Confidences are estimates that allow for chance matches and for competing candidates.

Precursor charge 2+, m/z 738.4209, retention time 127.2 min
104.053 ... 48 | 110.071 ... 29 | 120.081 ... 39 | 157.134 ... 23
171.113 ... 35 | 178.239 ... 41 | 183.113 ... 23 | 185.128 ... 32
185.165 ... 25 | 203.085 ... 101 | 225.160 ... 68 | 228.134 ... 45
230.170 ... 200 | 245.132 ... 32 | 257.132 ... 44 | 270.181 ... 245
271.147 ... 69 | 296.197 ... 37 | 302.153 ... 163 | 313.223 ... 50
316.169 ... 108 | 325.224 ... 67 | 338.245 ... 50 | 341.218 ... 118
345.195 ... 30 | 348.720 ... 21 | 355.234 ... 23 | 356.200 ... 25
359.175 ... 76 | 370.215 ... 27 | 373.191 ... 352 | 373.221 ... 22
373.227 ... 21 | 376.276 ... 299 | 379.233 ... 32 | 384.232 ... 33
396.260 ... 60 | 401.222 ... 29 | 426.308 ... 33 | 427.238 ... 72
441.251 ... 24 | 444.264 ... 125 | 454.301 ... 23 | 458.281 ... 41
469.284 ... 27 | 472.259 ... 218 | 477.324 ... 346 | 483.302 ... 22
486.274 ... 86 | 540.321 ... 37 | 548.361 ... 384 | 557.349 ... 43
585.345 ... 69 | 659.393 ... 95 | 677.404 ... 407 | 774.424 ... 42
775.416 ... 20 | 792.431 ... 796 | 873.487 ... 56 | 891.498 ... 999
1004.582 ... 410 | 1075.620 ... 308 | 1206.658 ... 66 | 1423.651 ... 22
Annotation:
376.28 y1 +K(tmt)
477.32 y2 +T
548.36 y3 +A
677.40 y4 +E
792.43 y5 +D
891.50 y6 +V
1004.58 y7 +I
1075.62 y8 +A
1206.66 y9 +M
270.18 b3 +VGL
401.22 b4 +M
472.26 b5 +A
585.35 b6 +I
659.39 y4-H2O
774.42 y5-H2O
873.49 y6-H2O
373.23 a4
444.26 a5
557.35 a6
157.13 AI-CO internal
171.11 GL internal
185.13 AI internal
203.09 MA internal
245.13 LM internal
302.15 GLM internal
316.17 LMA internal
373.19 GLMA internal
104.05 immonium M
230.17 tag ion
Sequence: VGLMAIVDEATK(tmt)
Match confidence: 0.99
Elemental formula: C62[13C]4H115N14[15N]O20S
Error: +0.3 ppm
Cleavages seen: 9 of 11
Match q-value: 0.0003
From protein: Apolipoprotein A-I (APOA1, A0ABI7YH13)
Protein positions: 300-311

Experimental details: The sample was prepared from Felis catus. The enzyme used for digestion was trypsin. Data acquired on Orbitrap Fusion Lumos.